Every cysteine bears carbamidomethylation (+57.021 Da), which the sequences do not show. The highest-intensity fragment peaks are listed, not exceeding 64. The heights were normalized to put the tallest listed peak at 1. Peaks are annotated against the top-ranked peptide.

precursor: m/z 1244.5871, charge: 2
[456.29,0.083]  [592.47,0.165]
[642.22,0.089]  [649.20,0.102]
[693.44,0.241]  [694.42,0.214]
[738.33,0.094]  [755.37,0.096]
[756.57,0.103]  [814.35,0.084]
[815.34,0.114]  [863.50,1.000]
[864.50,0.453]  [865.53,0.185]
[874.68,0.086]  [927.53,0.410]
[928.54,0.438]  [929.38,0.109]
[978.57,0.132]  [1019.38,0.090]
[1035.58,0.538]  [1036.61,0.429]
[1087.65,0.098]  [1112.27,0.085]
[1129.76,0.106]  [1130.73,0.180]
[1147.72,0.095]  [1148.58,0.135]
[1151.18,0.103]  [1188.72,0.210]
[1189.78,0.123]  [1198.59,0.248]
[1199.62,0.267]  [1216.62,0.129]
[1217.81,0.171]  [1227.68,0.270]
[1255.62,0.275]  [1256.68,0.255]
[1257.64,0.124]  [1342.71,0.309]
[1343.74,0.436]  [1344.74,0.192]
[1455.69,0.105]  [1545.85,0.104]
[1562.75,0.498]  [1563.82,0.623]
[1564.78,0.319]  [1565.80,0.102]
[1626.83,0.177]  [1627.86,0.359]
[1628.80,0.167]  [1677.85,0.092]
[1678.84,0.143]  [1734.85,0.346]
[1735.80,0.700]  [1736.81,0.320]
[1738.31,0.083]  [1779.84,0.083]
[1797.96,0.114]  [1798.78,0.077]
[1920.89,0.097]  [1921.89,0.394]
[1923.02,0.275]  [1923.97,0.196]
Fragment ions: 592.47 = y5 | 693.44 = y6 +T | 863.50 = y8 +GI | 978.57 = y9 +N[Deamidated] | 1035.58 = y10 +G | 1198.59 = y11 +Y | 1255.62 = y12 +G | 1342.71 = y13 +S | 1562.75 = y15 +GY | 456.29 = b5 | 755.37 = b7 +IW | 1130.73 = y22-H2O²⁺ | 1216.62 = b12-NH3 | 864.50 = y8 iso1 | 1036.61 = y10 iso1 | 1256.68 = y12 iso1
Peptide call: IPSASIWGNGYSGYGN[Deamidated]GITNTTTR (confidence 0.85)
PTMs: deamidation on N16
Theoretical neutral mass: 2487.1666 Da
Mass error: -2.8 ppm
Intensity explained: 35%
Bonds covered: 11 of 23
Protein match: SWI/SNF chromatin-remodeling complex subunit SNF5 (SNF5, P18480)
Position in protein: 402-425
Taxon: Saccharomyces cerevisiae
Measured neutral mass: 2487.160 Da

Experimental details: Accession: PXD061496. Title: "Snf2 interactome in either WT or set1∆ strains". Sample source (organism): Saccharomyces cerevisiae. Recorded for this sample: material: Snf2-GFP affinity purification; extract: GFP nanobody pull-down, in-gel trypsin digest. The proteins had been digested by trypsin. Acquisition instrument: Orbitrap Fusion. Fragment m/z values are accurate only to about 0.5.